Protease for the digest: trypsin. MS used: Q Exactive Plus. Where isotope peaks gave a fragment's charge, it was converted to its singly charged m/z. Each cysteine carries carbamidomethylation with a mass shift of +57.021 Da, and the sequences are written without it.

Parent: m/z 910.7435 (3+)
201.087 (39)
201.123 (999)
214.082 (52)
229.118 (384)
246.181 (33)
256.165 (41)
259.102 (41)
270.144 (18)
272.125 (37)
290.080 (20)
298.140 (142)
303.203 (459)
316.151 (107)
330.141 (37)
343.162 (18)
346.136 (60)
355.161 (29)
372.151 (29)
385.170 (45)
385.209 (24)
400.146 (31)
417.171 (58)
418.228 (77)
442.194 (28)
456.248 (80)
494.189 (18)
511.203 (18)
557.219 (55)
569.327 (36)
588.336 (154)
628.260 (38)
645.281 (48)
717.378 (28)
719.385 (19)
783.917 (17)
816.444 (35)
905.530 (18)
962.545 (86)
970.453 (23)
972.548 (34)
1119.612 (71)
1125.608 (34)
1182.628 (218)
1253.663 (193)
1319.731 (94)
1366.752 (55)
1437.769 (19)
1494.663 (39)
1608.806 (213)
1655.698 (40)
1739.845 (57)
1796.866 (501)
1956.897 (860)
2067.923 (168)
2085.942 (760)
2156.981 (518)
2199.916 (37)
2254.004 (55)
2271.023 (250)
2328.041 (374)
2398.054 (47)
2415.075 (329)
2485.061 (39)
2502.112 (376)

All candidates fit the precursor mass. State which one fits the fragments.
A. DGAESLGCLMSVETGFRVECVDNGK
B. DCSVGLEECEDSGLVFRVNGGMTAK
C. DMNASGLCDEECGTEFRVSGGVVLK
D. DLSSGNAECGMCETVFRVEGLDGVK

Result: D, DLSSGNAECGMCETVFRVEGLDGVK. Per candidate, the matched b and y ions number 1 for A, 0 for B, 0 for C and 24 for D.

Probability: 99%
Peak identities: y2 +VK (246.181); y3 +G (303.203); y4 +D (418.228); y6 +GL (588.336); y7 +E (717.378); y8 +V (816.444); y9 +R (972.548); y10 +F (1119.612); y12 +TV (1319.731); y14 +CE (1608.806); y15 +M (1739.845); y16 +G (1796.866); y17 +C (1956.897); y18 +E (2085.942); y19 +A (2156.981); y20 +N (2271.023); y21 +G (2328.041); y22 +S (2415.075); y23 +S (2502.112); b2 +DL (229.118); b3 +S (316.151); b7 (645.281); b20 (2199.916); b23 +LDG (2485.061); y18-H2O (2067.923); y20-NH3 (2254.004); y22-NH3 (2398.054); b3-H2O (298.140); b4-H2O (385.170); b5-H2O (442.194); b6-NH3 (557.219); b7-NH3 (628.260); a2 (201.123); int. AE (201.087); int. SGN (259.102); int. DGV (272.125); int. EC (290.080); int. SGNA (330.141); int. GLDG (343.162); int. SSGN (346.136); int. GNAE (372.151); int. LDGV (385.209)